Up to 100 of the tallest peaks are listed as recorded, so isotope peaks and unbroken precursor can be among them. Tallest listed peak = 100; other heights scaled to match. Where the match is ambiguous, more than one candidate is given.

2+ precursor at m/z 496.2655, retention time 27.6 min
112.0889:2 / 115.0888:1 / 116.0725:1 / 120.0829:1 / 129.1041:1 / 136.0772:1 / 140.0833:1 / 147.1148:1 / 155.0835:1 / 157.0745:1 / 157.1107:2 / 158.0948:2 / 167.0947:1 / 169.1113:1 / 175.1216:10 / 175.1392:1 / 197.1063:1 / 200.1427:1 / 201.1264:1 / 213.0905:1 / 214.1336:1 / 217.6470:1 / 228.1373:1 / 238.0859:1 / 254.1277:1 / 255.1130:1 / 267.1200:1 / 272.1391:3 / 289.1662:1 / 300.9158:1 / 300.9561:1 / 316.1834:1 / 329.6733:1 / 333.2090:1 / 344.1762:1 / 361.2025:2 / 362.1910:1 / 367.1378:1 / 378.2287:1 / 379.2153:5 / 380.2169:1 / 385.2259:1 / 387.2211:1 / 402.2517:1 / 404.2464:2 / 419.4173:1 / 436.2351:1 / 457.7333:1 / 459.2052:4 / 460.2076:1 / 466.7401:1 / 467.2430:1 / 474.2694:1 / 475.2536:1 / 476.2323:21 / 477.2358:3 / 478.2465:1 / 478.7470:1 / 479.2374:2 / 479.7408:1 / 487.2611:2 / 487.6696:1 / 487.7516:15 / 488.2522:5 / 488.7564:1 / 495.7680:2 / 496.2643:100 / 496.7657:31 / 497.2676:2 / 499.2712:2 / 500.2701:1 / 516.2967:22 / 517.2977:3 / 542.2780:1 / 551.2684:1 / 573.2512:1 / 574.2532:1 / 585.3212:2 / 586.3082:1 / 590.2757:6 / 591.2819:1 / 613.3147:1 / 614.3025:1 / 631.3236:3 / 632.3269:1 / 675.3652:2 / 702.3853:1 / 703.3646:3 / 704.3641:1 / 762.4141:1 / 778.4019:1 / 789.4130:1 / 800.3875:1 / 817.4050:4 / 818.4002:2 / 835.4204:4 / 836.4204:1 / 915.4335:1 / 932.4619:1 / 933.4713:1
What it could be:
* RGFN(+0.98)NINR | 0.99
Modified residues: deamidation on N4
Error: +17.0 ppm
Bond coverage: 7 of 7
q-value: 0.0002
Protein match: Large ribosomal subunit protein uL15 (rplO, A0A1D2LJQ8)
Protein positions: 64-71
Organism: Brochothrix thermosphacta
Observed mass: 990.516 Da
Order not shown by the fragments: none
Ion assignments: 112.09 -> imm(R-NH3), 120.08 -> imm(F), 157.11 -> y1-H2O, 158.09 -> y1-NH3, 175.12 -> y1, 197.11 -> b2-NH3, 200.14 -> int NI-CO, 214.13 -> b2, 228.14 -> int NI, 272.14 -> y2-NH3, 289.17 -> y2, 333.21 -> a3, 344.18 -> b3-NH3, 361.20 -> b3, 385.23 -> y3-NH3, 402.25 -> y3, 459.21 -> b4-NH3, 460.21 -> b4-NH3 iso1, 476.23 -> b4, 477.24 -> b4 iso1, 487.26 -> precursor-H2O++, 487.75 -> precursor-NH3++, 488.25 -> precursor-NH3++ iso1, 488.76 -> precursor-NH3++ iso2, 496.26 -> precursor++, 496.77 -> precursor++ iso1, 497.27 -> precursor++ iso2, 499.27 -> y4-NH3, 500.27 -> y4-NH3 iso1, 516.30 -> y4, 517.30 -> y4 iso1, 573.25 -> b5-NH3, 574.25 -> b5-NH3 iso1, 590.28 -> b5, 591.28 -> b5 iso1, 614.30 -> y5-NH3, 631.32 -> y5, 632.33 -> y5 iso1, 675.37 -> a6, 703.36 -> b6, 704.36 -> b6 iso1, 778.40 -> y6, 789.41 -> a7, 800.39 -> b7-NH3, 817.41 -> b7, 835.42 -> y7, 836.42 -> y7 iso1

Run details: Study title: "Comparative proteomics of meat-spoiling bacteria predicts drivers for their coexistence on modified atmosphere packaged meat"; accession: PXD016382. Digestion protease: trypsin. Measured on Q Exactive HF-X (HCD).